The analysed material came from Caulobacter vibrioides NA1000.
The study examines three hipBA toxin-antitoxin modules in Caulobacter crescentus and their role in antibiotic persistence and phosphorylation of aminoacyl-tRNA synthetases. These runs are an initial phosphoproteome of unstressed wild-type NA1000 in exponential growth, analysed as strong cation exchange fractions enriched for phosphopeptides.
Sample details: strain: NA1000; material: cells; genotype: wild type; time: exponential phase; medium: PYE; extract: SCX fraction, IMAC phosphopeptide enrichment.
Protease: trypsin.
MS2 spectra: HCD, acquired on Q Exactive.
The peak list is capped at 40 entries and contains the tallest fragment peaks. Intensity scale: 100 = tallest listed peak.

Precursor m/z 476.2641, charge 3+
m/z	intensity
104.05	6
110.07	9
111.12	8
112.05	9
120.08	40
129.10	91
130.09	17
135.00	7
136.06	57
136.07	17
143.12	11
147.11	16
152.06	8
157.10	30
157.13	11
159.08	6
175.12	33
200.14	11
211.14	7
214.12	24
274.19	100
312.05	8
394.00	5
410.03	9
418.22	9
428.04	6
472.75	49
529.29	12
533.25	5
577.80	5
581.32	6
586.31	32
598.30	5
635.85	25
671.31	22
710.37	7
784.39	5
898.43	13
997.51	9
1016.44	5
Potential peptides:
* GVVNLPSGTGRDVR	strong
Modifications: none
Chemical formula: C59H103N21O20
Theoretical neutral mass: 1425.7688 Da
Precursor error: +1.2 ppm
Protein: Large ribosomal subunit protein uL1 (rplA, B8H0P3)
Observed mass: 1425.770 Da
Residues the ladder does not order: G1-V2, P6-D12
Explained peaks: 175.12: y_1 +R, 274.19: y_2 +V, 472.75: y_9++, 529.29: y_10++ +L, 586.31: y_11++ +N, 635.85: y_12++ +V, 157.10: b_2 +GV, 577.80: y_11-NH3++, 129.10: a_2, 159.08: internal GT, 211.14: internal LP, 214.12: internal VN